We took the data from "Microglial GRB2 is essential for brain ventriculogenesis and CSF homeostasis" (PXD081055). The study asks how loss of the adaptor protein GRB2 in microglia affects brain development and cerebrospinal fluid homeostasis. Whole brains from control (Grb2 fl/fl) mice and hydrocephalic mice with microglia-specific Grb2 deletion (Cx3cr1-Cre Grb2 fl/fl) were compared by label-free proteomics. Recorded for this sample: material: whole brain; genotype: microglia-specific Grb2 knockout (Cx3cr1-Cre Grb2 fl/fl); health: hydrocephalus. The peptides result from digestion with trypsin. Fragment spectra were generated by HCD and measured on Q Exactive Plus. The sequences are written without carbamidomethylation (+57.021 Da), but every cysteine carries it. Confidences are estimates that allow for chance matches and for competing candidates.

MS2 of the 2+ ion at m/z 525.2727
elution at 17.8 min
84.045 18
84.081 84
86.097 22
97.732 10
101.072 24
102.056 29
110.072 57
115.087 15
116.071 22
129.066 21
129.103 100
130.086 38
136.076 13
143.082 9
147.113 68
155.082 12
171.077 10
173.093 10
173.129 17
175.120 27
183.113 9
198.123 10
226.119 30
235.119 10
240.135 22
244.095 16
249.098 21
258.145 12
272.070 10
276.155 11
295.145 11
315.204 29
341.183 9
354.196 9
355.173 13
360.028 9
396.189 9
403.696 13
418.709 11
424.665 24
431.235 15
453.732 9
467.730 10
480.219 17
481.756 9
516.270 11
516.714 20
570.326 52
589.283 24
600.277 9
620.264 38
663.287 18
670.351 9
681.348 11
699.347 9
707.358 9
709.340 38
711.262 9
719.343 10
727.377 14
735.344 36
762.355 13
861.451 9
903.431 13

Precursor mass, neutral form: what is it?
1048.531 Da, where the mass equals 2 times (m/z − 1.00728).

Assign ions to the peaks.
147.113 = y1 | 315.204 = y3 | 570.326 = y6 | 354.196 = y7 2+ | 861.451 = y9 | 431.235 = y9 2+ | 481.756 = y10 2+ | 480.219 = b5 | 735.344 = b8 | 903.431 = b10 | 129.103 = y1-H2O | 130.086 = y1-NH3 | 171.077 = b2-H2O | 516.270 = precursor-H2O 2+ | 240.135 = APA internal | 84.081 = imm K-NH3 | 110.072 = imm H

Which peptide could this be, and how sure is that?
STGPHPSAPAK, probability 99%

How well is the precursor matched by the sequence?
Calculated m/z: 525.2724; error: +0.7 ppm.

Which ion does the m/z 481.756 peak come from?
What appears at m/z 481.756 is y10 2+, namely the last 10 residues (TGPHPSAPAK), charge 2+.

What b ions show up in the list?
b5, b8 and b10.

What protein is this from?
Protein piccolo (Pclo, Q9QYX7), residues 920 to 930.